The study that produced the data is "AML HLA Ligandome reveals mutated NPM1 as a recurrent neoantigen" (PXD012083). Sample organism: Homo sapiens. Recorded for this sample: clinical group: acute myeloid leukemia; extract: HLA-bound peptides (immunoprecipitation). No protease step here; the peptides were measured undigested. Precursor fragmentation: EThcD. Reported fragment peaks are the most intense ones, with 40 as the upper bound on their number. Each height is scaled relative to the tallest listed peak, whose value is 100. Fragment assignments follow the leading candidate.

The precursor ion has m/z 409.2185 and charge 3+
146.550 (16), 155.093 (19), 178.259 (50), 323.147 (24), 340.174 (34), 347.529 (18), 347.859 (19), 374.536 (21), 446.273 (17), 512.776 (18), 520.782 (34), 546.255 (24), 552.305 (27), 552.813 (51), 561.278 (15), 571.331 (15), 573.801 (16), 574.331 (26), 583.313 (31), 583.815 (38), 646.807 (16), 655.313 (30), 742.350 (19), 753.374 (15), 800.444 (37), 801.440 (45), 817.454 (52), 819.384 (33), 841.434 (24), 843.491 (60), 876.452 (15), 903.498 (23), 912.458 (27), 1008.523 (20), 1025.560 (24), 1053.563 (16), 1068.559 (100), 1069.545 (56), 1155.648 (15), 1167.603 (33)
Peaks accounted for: y8 903.498; y9^2+ 520.782; z9^2+ 512.776; b3 323.147; c3 340.174; c6 655.313; c7 742.350; c9 912.458; c10 1068.559; y5-NH3 571.331
Candidate peptides:
* NAHDLSSVARR	very strong
Mass error: +1.1 ppm
Matched intensity: 28%
Bonds covered: 6 of 10
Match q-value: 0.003
Stretches of unproven order: N1-A2, D4-S6, V8-A9